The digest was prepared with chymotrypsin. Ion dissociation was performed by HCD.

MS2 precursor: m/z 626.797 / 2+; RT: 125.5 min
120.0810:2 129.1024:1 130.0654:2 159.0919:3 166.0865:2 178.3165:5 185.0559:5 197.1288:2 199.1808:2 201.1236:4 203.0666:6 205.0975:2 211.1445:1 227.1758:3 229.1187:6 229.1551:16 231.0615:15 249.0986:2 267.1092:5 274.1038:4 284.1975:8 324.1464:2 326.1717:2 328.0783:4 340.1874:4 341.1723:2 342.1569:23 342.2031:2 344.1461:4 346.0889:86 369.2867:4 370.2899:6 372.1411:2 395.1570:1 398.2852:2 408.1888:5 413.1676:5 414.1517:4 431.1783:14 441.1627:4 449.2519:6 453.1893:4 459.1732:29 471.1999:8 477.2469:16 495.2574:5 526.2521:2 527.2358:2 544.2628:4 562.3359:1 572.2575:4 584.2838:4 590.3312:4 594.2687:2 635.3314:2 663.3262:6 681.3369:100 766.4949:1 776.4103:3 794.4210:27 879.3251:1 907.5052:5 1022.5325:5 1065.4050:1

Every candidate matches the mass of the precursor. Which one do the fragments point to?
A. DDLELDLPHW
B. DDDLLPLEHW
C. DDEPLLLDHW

B, sequence DDDLLPLEHW. Matched fragment ions of the b and y series: 5 for A, 13 for B and 4 for C.

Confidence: secure, 99%
Assignments: 205.0975 -> y1; 342.1569 -> y2; 471.1999 -> y3; 584.2838 -> y4; 681.3369 -> y5; 341.1723 -> y5++; 794.4210 -> y6; 907.5052 -> y7; 1022.5325 -> y8; 231.0615 -> b2; 346.0889 -> b3; 459.1732 -> b4; 572.2575 -> b5; 324.1464 -> y2-H2O; 453.1893 -> y3-H2O; 663.3262 -> y5-H2O; 776.4103 -> y6-H2O; 328.0783 -> b3-H2O; 441.1627 -> b4-H2O; 203.0666 -> a2; 431.1783 -> a4; 544.2628 -> a5; 199.1808 -> internal-LL-CO; 201.1236 -> internal-DL-CO; 211.1445 -> internal-LP; 227.1758 -> internal-LL; 229.1187 -> internal-DL; 249.0986 -> internal-EH-H2O; 267.1092 -> internal-EH; 340.1874 -> internal-PLE; 342.2031 -> internal-DLL; 344.1461 -> internal-DDL; 477.2469 -> internal-PLEH; 159.0919 -> imm W